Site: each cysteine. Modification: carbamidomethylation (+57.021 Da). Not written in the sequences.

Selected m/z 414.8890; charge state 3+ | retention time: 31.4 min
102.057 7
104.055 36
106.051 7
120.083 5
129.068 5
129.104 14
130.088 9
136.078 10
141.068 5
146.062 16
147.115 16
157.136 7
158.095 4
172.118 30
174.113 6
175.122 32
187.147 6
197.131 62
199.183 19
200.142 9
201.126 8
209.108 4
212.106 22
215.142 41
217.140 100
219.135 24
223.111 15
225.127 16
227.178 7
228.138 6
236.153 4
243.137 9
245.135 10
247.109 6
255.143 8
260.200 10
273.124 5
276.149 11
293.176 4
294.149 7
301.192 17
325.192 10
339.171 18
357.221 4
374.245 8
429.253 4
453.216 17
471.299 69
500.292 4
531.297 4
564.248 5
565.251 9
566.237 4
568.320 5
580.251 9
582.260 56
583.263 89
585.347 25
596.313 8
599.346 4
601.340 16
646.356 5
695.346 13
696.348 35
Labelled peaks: 147.115 = y1+, 339.171 = y9+++, 228.138 = b2+, 130.088 = y1-NH3+, 596.313 = y5-NH3+, 200.142 = a2+, 301.192 = a3+
First choice: NLTTEAELHSK (weak, 60%)
Neutral mass: 1241.645 Da

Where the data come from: Experimental condition: material: bacterial cells; medium: meat simulation medium; time: exponential growth phase. Digestion was done with trypsin. These are HCD spectra acquired on Q Exactive HF-X.